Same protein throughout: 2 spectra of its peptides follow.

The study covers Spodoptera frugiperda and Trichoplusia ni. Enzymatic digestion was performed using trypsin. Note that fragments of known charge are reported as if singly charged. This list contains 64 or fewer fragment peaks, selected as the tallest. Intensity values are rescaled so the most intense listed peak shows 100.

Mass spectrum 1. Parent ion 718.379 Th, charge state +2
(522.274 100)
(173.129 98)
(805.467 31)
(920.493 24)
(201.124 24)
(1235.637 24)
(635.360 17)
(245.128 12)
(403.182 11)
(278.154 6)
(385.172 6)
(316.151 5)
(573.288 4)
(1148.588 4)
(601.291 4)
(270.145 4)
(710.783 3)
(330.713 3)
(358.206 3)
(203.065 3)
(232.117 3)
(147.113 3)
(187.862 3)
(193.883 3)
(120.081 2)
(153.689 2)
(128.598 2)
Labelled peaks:
* 120.081 = imm. F
* 147.113 = y1
* 173.129 = a2
* 201.124 = b2
* 203.065 = int. SD
* 245.128 = int. PF
* 270.145 = b3-H2O
* 278.154 = y2
* 316.151 = int. ISD
* 385.172 = b4-H2O
* 403.182 = b4
* 522.274 = y4
* 635.360 = y5
* 805.467 = y7
* 920.493 = y8
* 1235.637 = y11
ID: SISDLDGLLPFMK 99%

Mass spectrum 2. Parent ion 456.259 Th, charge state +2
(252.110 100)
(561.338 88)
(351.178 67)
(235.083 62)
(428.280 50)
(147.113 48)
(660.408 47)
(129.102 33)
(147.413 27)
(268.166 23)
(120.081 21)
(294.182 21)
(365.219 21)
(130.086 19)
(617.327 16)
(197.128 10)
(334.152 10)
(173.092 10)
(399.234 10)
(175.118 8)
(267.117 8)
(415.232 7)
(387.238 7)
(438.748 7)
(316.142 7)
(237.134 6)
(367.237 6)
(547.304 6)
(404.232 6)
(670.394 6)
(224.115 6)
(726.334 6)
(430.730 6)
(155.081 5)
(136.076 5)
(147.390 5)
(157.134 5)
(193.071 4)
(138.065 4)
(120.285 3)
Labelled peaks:
* 120.081 = imm. F
* 129.102 = y1-H2O
* 130.086 = y1-NH3
* 147.113 = y1
* 197.128 = int. VP
* 224.115 = a2
* 235.083 = b2-NH3
* 237.134 = int. HV
* 252.110 = b2
* 268.166 = int. PVA
* 294.182 = y2
* 334.152 = b3-NH3
* 351.178 = b3
* 365.219 = y3
* 367.237 = int. VPVA
* 399.234 = y7++
* 415.232 = int. PVAF
* 547.304 = b5
* 561.338 = y5
* 660.408 = y6
ID: NHVPVAFK 99%

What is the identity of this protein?
E3 ubiquitin-protein ligase (LOC113500132, A0A7E5W7Z3, Trichoplusia ni).